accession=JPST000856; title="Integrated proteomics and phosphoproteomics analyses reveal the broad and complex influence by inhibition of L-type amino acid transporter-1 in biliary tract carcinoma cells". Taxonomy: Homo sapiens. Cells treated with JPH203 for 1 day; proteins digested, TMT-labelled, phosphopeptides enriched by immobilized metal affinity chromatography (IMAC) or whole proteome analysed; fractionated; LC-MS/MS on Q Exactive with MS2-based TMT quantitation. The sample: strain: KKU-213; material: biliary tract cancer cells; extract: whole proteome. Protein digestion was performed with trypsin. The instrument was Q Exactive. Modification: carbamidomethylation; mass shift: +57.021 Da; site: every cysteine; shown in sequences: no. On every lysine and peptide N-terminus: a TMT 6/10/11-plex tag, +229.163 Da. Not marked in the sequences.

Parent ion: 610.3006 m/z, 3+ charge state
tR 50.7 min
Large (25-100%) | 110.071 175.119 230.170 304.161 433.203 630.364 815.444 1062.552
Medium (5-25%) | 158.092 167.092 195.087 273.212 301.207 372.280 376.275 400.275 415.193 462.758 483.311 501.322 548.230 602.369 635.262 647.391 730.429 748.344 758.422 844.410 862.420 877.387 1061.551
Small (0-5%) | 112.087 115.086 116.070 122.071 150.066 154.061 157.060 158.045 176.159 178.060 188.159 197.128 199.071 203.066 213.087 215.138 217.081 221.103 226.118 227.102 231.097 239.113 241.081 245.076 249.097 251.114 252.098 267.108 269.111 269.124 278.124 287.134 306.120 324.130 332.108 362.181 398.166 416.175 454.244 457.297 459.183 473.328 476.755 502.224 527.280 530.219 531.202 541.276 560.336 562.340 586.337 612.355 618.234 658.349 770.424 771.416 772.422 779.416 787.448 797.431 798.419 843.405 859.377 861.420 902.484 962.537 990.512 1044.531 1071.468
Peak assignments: y1 +R 175.119 | y2 +E 304.161 | y3 +E 433.203 | y4 +N[Deamidated] 548.230 | y5 +S 635.262 | y6 +L 748.344 | y7 +E 877.387 | y9 +GH 1071.468 | b1 +A 301.207 | b2 +V 400.275 | b3 +T 501.322 | b4 +E 630.364 | b5 +Q 758.422 | b6 +G 815.444 | b7++ +H 476.755 | b8++ +E 541.276 | y1-NH3 158.092 | y2-NH3 287.134 | y3-H2O 415.193 | y3-NH3 416.175 | y4-H2O 530.219 | y4-NH3 531.202 | y5-NH3 618.234 | y7-H2O 859.377 | b3-H2O 483.311 | b4-H2O 612.355 | b6-H2O 797.431 | b6-NH3 798.419 | a1 273.212 | a2 372.280 | a3 473.328 | a4 602.369 | a5 730.429 | a6 787.448 | internal GH-CO 167.092 | internal GH 195.087 | internal SN[Deamidated] 203.066 | internal TE-H2O 213.087 | internal N[Deamidated]E-CO 217.081 | internal TE 231.097 | internal HE-CO 239.113 | internal N[Deamidated]E 245.076 | internal HE-H2O 249.097 | internal HE 267.108 | internal GHE-H2O 306.120 | internal GHE 324.130 | internal SN[Deamidated]E 332.108 | immonium H 110.071 | immonium R-NH3 112.087 | whole tag 230.170
Suggested sequence: AVTEQGHELSN[Deamidated]EER (0.99)
Chemical formula: C72[13C]4H122N21[15N]O30 | Theoretical neutral mass: 1827.8802 Da | Share of listed intensity explained: 75% | Backbone bonds with an ion: 13 of 13 | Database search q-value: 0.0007 | Protein match: 14-3-3 protein beta/alpha (YWHAB, P31946) | Organism: Homo sapiens | Neutral mass: 1827.880 Da | Residues whose order the peaks leave open: none